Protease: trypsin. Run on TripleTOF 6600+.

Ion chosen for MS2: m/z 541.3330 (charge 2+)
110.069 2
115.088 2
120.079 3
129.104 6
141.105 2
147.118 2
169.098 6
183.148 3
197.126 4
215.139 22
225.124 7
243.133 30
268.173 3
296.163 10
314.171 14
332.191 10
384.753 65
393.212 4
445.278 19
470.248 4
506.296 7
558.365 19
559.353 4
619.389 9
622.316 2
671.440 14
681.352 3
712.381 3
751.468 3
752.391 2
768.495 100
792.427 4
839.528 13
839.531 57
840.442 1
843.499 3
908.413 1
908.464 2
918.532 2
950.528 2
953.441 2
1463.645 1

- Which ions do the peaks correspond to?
  332.191 [y3], 445.278 [y4], 558.365 [y5], 671.440 [y6], 768.495 [y7], 384.753 [y7²⁺], 839.531 [y8], 243.133 [b2], 314.171 [b3], 751.468 [y7-NH3], 225.124 [b2-H2O], 296.163 [b3-H2O], 393.212 [b4-H2O], 506.296 [b5-H2O], 619.389 [b6-H2O], 918.532 [b9-NH3], 215.139 [a2], 169.098 [internal AP]

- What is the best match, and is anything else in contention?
  1) ELAPLLINAK: 99%